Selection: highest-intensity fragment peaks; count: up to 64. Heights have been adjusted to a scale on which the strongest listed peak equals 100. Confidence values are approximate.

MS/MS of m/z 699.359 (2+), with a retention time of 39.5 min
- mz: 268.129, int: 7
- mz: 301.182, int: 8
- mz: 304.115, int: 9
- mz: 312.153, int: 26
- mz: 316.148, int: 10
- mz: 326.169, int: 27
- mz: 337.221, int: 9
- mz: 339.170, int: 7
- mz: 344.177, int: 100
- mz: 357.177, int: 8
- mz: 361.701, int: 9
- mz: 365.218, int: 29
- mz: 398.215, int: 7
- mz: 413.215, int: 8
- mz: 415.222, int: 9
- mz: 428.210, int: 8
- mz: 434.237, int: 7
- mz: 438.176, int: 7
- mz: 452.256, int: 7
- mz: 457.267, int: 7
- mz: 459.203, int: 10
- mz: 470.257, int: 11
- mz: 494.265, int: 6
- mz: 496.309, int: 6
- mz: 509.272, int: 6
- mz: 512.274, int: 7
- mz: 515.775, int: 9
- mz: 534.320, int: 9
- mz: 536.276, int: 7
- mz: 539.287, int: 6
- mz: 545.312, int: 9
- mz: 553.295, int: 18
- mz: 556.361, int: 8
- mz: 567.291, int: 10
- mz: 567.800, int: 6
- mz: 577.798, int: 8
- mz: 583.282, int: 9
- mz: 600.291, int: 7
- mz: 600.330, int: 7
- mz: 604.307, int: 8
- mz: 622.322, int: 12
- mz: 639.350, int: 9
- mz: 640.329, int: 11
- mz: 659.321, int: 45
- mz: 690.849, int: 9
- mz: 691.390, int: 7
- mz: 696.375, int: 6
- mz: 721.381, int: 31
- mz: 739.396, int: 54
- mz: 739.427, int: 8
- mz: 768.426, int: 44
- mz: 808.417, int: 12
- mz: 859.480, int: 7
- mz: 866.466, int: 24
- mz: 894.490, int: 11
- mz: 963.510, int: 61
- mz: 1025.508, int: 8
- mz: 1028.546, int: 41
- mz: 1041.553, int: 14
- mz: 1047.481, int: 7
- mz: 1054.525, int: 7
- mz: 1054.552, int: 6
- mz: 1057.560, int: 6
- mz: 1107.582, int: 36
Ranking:
#1 TSPAPVSVSIDPVE (90%)
PTMs: none
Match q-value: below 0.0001
Peptide ends: one end was not made by the enzyme
Order taken from the database: T1-A4, P5-V6, S9-I10, P12-E14
Annotation: b3-H2O+ 268.129, internal-DPV 312.153, internal-SID 316.148, y3-H2O+ 326.169, b4-H2O+ 339.170, y3+ 344.177, b4+ 357.177, internal-PAPV 365.218, y4+ 459.203, internal-PVSVS 470.257, b6+ 553.295, b7-H2O+ 622.322, b7+ 640.329, y6+ 659.321, parent-NH3++ 690.849, b8-H2O+ 721.381, b8+ 739.396, b9-H2O+ 808.417, y10+ 1041.553, b11+ 1054.552

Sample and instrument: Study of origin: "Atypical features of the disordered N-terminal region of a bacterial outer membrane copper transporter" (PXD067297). The sample analysed here came from Caulobacter vibrioides NA1000. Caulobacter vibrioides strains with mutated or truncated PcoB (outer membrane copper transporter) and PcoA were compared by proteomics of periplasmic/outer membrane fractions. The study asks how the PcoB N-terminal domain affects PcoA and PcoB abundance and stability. Experimental condition: strain: NA1000; medium: PYE. Digestion: trypsin. Spectra from timsTOF Pro.